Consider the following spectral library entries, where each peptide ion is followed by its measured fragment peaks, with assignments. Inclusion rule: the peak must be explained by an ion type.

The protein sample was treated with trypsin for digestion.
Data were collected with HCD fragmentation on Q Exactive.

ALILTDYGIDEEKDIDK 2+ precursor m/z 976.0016
136.076	11	Imm-Y
147.113	16	y1
157.133	23	a2
185.128	62	b2
199.180	9	int LI-CO
227.174	11	int LI
245.112	9	y2-NH3
262.140	23	y2
298.212	100	b3
375.224	12	y3
411.296	18	b4
490.252	13	y4
618.349	14	y5
747.389	10	y6
770.855	19	y13++
827.398	43	y14++
876.433	17	y7
883.934	28	y15++
966.987	16	prec-H2O++
991.455	29	y8
1104.550	11	y9
1161.562	55	y10
1324.625	40	y11
1422.634	12	y12-NH3
1423.636	15	y12-NH3 isotope
1439.657	39	y12
1540.701	63	y13
1653.788	34	y14
Certainty: firm, 99%

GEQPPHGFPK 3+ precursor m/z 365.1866
84.045	58	Imm-E-H2O
84.081	38	Imm-K-NH3
101.071	58	Imm-Q
102.055	41	Imm-E
110.072	16	Imm-H
120.081	13	Imm-F
129.102	40	y1-H2O
130.086	11	y1-NH3
147.113	20	y1
159.076	100	a2
187.071	59	b2
226.155	17	y2-H2O
244.165	54	y2
293.160	24	y5++
341.686	45	y6++
390.213	71	y7++
439.206	16	int PHGF
445.732	68	y8-NH3++
448.257	29	y4
536.261	20	int PPHGF
585.313	16	y5
682.365	40	y6
Certainty: firm, 99%

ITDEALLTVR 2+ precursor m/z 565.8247
84.045	6	Imm-E-H2O
86.097	100	Imm-L/I
102.055	3	Imm-E
157.133	1	int AL-CO
173.129	1	int TV-CO
175.119	12	y1
183.112	1	int TV-H2O
185.129	1	int AL
187.144	43	a2
197.128	4	b2-H2O
201.123	2	int TV
215.139	24	b2
217.082	11	int TD
245.076	5	int DE
274.187	3	y2
312.155	5	b3-H2O
316.114	5	int DEA
330.166	4	b3
346.122	5	int TDE
375.235	13	y3
417.162	6	int TDEA
429.196	1	int DEAL
488.319	19	y4
512.234	2	b5-H2O
530.244	5	b5
601.402	21	y5
643.334	1	b6
672.439	26	y6
783.471	1	y7-H2O
801.481	17	y7
898.502	1	y8-H2O
916.509	61	y8
999.540	4	y9-H2O
1017.557	33	y9
Certainty: firm, 99%

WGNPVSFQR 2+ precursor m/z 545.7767
84.045	9	Imm-Q-NH3
87.056	15	Imm-N
101.071	10	Imm-Q
120.081	19	Imm-F
159.092	92	Imm-W
175.119	35	y1
244.108	29	b2
303.178	7	y2
341.120	17	b3-NH3
358.151	23	b3
367.200	26	y6++
450.245	10	y3
537.274	37	y4
636.346	11	y5
733.398	100	y6
847.446	17	y7
904.461	32	y8
Certainty: firm, 99%

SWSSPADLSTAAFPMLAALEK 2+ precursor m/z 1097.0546
246.123	21	a2
258.144	6	y2-H2O
274.118	44	b2
276.155	7	y2
284.124	38	int PAD
343.136	12	b3-H2O
361.150	8	b3
371.156	12	int SPAD
389.239	11	y3
397.208	19	int PADL
430.171	26	b4-H2O
460.276	20	y4
484.242	21	int PADLS
531.314	21	y5
597.345	6	int PMLAAL
644.397	8	y6
713.283	10	b7-H2O
731.295	9	b7
826.373	15	b8-H2O
844.383	11	b8
872.490	100	y8
916.975	6	y18++
1019.560	55	y9
1090.597	58	y10
1161.634	41	y11
1262.681	44	y12
1349.713	77	y13
1462.799	24	y14
1577.824	16	y15
1648.866	7	y16
1745.915	35	y17
Certainty: good, 90%